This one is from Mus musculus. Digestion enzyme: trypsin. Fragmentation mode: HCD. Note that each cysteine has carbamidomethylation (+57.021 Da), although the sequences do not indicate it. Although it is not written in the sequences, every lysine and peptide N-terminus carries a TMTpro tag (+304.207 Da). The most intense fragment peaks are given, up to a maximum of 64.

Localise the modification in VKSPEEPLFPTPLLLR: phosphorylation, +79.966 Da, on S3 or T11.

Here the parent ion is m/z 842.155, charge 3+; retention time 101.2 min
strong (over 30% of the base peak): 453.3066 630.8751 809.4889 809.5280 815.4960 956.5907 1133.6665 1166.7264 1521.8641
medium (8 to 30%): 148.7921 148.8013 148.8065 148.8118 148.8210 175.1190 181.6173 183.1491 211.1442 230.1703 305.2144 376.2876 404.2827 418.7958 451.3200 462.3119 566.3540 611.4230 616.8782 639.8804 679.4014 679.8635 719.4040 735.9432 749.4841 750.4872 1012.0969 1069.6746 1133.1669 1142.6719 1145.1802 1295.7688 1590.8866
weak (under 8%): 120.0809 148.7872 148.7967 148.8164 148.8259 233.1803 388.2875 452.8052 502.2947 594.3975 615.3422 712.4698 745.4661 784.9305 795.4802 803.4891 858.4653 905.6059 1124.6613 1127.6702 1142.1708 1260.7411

The modification is on S3: VKS[+79.9663]PEEPLFPTPLLLR. y7 at 809.5280, y10 at 1166.7264 and y13 at 1521.8641 can be matched with the modification on S3, but not with it on T11.

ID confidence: very strong, 99%
Peak assignments: 120.0809: F immonium, 175.1190: y1, 183.1491: int PL-CO, 211.1442: int PL, 305.2144: cleaved tag, 376.2876: a1, 404.2827: b1, 418.7958: b2++, 453.3066: b3-H3PO4++, 502.2947: b3++, 566.3540: b5-H3PO4++, 594.3975: y5-NH3, 611.4230: y5, 615.3422: b5++, 630.8751: b6-H3PO4++, 639.8804: y11-NH3++, 679.4014: b7-H3PO4++, 679.8635: b6++, 712.4698: y6, 735.9432: b8-H3PO4++, 784.9305: b8++, 809.4889: precursor-H3PO4+++, 809.5280: y7, 858.4653: b9++, 905.6059: b3-H3PO4, 956.5907: y8, 1012.0969: y15-H3PO4++, 1069.6746: y9, 1166.7264: y10, 1260.7411: b6-H3PO4, 1295.7688: y11, 1521.8641: y13, 1590.8866: y14-H3PO4